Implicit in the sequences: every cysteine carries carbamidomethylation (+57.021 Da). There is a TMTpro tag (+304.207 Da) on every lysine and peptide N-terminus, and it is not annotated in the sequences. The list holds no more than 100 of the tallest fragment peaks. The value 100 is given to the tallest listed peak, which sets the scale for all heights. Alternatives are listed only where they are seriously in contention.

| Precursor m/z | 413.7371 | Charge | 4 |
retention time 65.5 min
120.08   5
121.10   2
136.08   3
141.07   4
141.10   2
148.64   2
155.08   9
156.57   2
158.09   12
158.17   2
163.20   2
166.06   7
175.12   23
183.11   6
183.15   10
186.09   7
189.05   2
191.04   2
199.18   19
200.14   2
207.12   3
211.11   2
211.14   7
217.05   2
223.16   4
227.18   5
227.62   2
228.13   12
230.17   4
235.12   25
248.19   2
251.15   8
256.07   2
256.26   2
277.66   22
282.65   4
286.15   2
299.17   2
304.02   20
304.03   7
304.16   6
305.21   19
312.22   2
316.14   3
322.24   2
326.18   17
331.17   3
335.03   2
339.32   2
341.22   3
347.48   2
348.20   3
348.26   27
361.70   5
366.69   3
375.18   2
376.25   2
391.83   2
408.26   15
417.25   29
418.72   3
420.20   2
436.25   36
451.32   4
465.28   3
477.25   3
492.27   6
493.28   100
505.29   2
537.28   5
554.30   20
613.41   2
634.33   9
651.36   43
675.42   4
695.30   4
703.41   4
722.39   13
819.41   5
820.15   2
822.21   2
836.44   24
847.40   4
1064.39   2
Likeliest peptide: MGPLINAPHLER
Probability: 99%
Modifications: only the fixed ones | Elemental formula: C67[13C]7H123N19[15N]2O19S | Bonds covered: 10 of 11 | Source protein: 4-trimethylaminobutyraldehyde dehydrogenase (Aldh9a1, Q9JLJ3) | Location: 327-338 | Precursor neutral mass: 1650.919 Da
Annotated peaks: int(GP) 155.08, y1-NH3+ 158.09, y1+ 175.12, int(PL-CO) 183.15, int(NA) 186.09, int(LI-CO) 199.18, int(IN-CO) 200.14, int(PH-CO) 207.12, int(PL) 211.14, int(HL-CO) 223.16, int(LI) 227.18, int(IN) 228.13, int(PH) 235.12, int(HL) 251.15, y4++ 277.66, y2-H2O+ 286.15, int(INA) 299.17, y2+ 304.16, intact tag 305.21, y5++ 326.18, int(LIN) 341.22, int(PHL) 348.20, y6++ 361.70, a1+ 408.26, y3+ 417.25, y7++ 418.72, int(NAPH) 420.20, b1+ 436.25, a2+ 465.28, int(PHLE) 477.25, b2+ 493.28, y4-NH3+ 537.28, y4+ 554.30, y5-NH3+ 634.33, y5+ 651.36, a4+ 675.42, b4+ 703.41, y6+ 722.39, y7-NH3+ 819.41, y7+ 836.44

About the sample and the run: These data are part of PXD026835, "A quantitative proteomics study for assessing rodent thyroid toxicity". This one is from Rattus norvegicus. Experimental condition: strain: Wistar (RjHan:WI), male; material: liver; fraction: 2. Proteins were proteolysed with trypsin. Spectra were recorded on Q Exactive HF using HCD fragmentation.